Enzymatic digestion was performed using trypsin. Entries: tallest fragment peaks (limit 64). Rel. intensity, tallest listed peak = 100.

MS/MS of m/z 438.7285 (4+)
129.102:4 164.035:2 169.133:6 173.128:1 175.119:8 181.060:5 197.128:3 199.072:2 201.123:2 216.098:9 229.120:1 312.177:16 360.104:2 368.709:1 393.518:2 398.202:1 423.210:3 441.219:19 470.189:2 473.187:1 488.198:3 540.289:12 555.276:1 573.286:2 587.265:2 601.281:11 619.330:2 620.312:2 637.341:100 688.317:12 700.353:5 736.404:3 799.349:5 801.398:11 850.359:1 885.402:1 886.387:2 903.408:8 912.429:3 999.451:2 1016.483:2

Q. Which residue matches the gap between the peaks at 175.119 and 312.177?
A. gap=137.058; residue=histidine (H); residue mass=137.059

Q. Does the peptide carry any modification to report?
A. Negative.

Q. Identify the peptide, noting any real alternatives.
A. SQTVKDEDIVPVEHR (99%)

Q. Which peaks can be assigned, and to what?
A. 175.119 y1 +R | 312.177 y2 +H | 441.219 y3 +E | 540.289 y4 +V | 637.341 y5 +P | 736.404 y6 +V | 368.709 y6(2+) | 216.098 b2 +SQ | 903.408 b8 | 1016.483 b9 +I | 423.210 y3-H2O | 619.330 y5-H2O | 620.312 y5-NH3 | 199.072 b2-NH3 | 398.202 b4-H2O | 885.402 b8-H2O | 886.387 b8-NH3 | 169.133 VP-CO internal | 173.128 TV-CO internal | 197.128 VP internal | 201.123 TV internal | 229.120 DI internal | 360.104 DED internal | 473.187 DEDI internal | 488.198 KDED internal

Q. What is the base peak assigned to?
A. The signal at m/z 637.341 corresponds to y5, namely the last 5 residues (PVEHR), charge 1+.

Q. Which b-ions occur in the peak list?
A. b2, b8 and b9.